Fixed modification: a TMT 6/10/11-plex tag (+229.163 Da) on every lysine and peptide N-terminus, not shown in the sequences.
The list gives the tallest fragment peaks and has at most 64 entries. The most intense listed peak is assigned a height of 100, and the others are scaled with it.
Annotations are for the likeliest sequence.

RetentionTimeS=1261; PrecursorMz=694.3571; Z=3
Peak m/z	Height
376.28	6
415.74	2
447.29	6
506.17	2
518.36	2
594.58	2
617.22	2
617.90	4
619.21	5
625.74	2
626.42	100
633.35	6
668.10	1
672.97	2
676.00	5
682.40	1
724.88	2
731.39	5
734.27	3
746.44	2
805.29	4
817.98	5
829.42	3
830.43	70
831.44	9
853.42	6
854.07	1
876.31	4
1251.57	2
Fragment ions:
376.28,y(1)+ +K
447.29,y(2)+ +A
518.36,y(3)+ +A
633.35,y(4)+ +D
746.44,y(5)+ +I
1251.57,y(9)+
626.42,y(9)++
676.00,y(10)++ +V
731.39,b(5)+
830.43,b(6)+ +V
853.42,b(14)++
831.44,b(6)+ 13C
Candidate: AM[+15.9949]DPAVPNMM[+31.9898]IDAAK 45%; or AM[+15.9949]DPAVPNM[+31.9898]MIDAAK 40%
Species: Homo sapiens
Precursor neutral mass: 2080.049 Da

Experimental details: The biological material was derived from Homo sapiens. The proteins were cleaved with trypsin. Instrument: Orbitrap Fusion Lumos (fragmentation by CID). Low-resolution MS/MS; allow 0.5 m/z on fragment masses.